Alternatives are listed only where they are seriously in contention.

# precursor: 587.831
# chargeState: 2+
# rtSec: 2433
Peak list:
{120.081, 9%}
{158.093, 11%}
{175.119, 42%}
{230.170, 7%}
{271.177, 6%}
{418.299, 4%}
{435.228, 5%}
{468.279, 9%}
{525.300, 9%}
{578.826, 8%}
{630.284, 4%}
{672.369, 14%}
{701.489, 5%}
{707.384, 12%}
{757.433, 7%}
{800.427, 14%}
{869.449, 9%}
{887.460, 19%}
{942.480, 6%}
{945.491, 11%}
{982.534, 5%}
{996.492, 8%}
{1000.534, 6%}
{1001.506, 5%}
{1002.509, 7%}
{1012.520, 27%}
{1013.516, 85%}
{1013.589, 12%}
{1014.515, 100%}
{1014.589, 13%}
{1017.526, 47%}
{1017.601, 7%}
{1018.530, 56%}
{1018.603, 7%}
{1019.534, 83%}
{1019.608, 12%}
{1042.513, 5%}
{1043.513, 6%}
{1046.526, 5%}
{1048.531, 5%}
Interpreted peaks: {"y1": 175.119, "b5": 887.460, "b4": 800.427, "b3": 672.369, "y6": 707.384, "y1-NH3": 158.093, "b1": 468.279, "Imm-F": 120.081, "b2": 525.300, "b5-H2O": 869.449, "precursor-H2O++": 578.826, "y2-NH3": 271.177, "b6-H2O": 982.534}
ID: (+304.21)-YGFQSLR (near certain)
Formula: C48[13C]7H84N12[15N]2O14
Theoretical neutral mass: 1173.6467 Da
Intensity explained: 23%
Bond coverage: 6 of 6
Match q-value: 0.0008
Protein's organism: Mus musculus
Measured neutral mass: 1173.647 Da
Residues whose order the peaks leave open: none

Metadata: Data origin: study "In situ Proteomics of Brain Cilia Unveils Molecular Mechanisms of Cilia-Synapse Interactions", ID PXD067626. The origin of the sample is Mus musculus. The sample: extract: streptavidin-enriched biotinylated proteins; fraction: fraction 9. Enzyme: trypsin. Frag. method: HCD.